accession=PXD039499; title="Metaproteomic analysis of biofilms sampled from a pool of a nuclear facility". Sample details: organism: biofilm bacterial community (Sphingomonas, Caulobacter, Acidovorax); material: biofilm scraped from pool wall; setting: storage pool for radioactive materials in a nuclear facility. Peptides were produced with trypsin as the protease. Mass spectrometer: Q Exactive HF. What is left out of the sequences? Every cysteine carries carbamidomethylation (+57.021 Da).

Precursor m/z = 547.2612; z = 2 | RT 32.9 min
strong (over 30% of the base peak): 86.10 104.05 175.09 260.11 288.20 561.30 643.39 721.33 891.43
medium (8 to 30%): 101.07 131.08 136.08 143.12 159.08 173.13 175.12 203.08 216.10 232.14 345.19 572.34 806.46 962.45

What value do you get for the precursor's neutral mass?
First m/z − 1.00728, then × 2: 1092.508 Da.

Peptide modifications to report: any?
No, nothing to report.

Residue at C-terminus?
Arginine [R].

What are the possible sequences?
MAGICGTDLR, very high

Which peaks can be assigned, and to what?
imm(L/I) at 86.10 | imm(M) at 104.05 | internal GT-28 at 131.08 | internal GT at 159.08 | a2 at 175.09 | y1 at 175.12 | b2 at 203.08 | b3 at 260.11 | y2 at 288.20 | y5 at 561.30 | y6 at 721.33 | y8 at 891.43 | y9 at 962.45